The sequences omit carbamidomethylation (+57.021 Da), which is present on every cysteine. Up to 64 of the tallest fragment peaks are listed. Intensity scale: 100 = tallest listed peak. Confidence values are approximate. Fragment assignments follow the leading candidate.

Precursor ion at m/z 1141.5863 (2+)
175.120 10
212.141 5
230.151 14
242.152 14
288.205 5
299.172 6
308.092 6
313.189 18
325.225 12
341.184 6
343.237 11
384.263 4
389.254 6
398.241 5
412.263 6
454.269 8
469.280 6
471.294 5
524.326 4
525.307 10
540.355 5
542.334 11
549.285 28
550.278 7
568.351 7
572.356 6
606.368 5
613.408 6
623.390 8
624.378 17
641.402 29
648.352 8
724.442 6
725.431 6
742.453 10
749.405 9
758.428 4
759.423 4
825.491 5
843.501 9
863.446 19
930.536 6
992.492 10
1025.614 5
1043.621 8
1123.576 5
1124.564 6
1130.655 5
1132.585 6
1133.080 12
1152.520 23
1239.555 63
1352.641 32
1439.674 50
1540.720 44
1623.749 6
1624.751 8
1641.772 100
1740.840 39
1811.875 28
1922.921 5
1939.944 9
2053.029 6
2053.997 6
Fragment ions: 175.12 is y1; 212.14 is b2-18; 230.15 is b2; 242.15 is int(LQ); 288.21 is y2; 299.17 is int(QAV); 313.19 is int(LQA); 325.23 is b3-18; 343.24 is b3; 389.25 is y3; 454.27 is b4-17; 471.29 is b4; 524.33 is b5-18; 525.31 is b5-17; 542.33 is b5; 549.29 is y4; 613.41 is a6; 623.39 is b6-18; 624.38 is b6-17; 641.40 is b6; 648.35 is y5; 724.44 is b7-18; 725.43 is b7-17; 742.45 is b7; 749.41 is y6; 825.49 is b8-18; 843.50 is b8; 863.45 is y7; 930.54 is b9; 992.49 is y8; 1025.61 is b10-18; 1043.62 is b10; 1130.66 is b11; 1132.59 is precursor-18^2; 1133.08 is precursor-17^2; 1152.52 is y9; 1239.56 is y10; 1352.64 is y11; 1439.67 is y12; 1540.72 is y13; 1623.75 is y14-18; 1624.75 is y14-17; 1641.77 is y14; 1740.84 is y15; 1811.88 is y16; 1922.92 is y17-17; 1939.94 is y17; 2053.03 is y18
Best match: TKLQAVTTSLSCENTVCTLR - 0.99
Formula: C93H164N28O34S2; Calculated monoisotopic mass: 2281.1406 Da; Mass error: +7.6 ppm; Intensity explained: 90%; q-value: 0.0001; Source protein: Microplusin preprotein-like (Q4PMP5); Precursor neutral mass: 2281.158 Da; Residues the ladder does not order: T1-K2

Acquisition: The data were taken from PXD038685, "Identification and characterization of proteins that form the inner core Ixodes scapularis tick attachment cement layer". The study covers Ixodes scapularis and Oryctolagus cuniculus. The digest was prepared with trypsin. Instrument = Q Exactive HF.